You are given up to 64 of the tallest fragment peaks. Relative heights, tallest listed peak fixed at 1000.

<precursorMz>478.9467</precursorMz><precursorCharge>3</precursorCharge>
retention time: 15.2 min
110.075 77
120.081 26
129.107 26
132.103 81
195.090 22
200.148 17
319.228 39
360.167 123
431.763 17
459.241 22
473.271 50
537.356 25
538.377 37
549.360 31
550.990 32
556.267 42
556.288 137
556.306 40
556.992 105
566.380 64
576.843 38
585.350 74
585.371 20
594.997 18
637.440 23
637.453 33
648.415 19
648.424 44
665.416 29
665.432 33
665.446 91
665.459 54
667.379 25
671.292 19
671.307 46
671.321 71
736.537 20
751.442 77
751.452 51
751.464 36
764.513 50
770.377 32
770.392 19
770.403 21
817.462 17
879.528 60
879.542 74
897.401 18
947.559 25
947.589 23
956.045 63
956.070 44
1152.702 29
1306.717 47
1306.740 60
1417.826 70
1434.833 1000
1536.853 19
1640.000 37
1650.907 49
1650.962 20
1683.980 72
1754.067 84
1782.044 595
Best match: KPRAIVVDPVHGF
Probability correct: 0.99
PTMs: none
Formula: C67H107N19O16
Calculated monoisotopic mass: 1433.8143 Da
Mass error: +2.8 ppm
Matched intensity: 20%
Bond coverage: 7 of 12
Protein: Low-density lipoprotein receptor (LDLR, P01130)
Protein positions: 518-530
Protein's organism: Homo sapiens
Precursor neutral mass: 1433.818 Da
Peaks accounted for: 120.081 -> F immonium; 360.167 -> y3; 431.763 -> b8-NH3++; 459.241 -> y4; 473.271 -> precursor-NH3+++; 549.360 -> b5-NH3; 556.288 -> y5; 566.380 -> b5; 637.453 -> a6; 648.415 -> b6-NH3; 665.446 -> b6; 671.321 -> y6; 764.513 -> b7; 770.377 -> y7; 879.542 -> b8; 1306.717 -> y12

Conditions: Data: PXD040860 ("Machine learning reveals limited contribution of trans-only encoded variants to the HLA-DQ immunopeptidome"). The sample under study is from Homo sapiens. HLA-DQ-bound peptides were purified with an HLA-DQ-specific antibody from 16 HLA-homozygous B lymphoblastoid cell lines covering 14 frequent HLA-DQ molecules. The data were used to train and evaluate a peptide presentation predictor and to test whether trans-only HLA-DQ alpha/beta variants contribute to the HLA-DQ immunopeptidome. Each cell line's eluate was fractionated by reversed-phase HPLC, and each fraction was run separately. The sample: run type: fraction series; strain: IHW09023; material: HLA-homozygous B lymphoblastoid cells; medium: RPMI with 15% fetal bovine serum and sodium pyruvate; extract: HLA-DQ-bound peptides (SPVL3 antibody affinity eluate); fraction: RP-HPLC fraction 21. Protease treatment was omitted before the peptides were measured. MS used: TripleTOF 5600.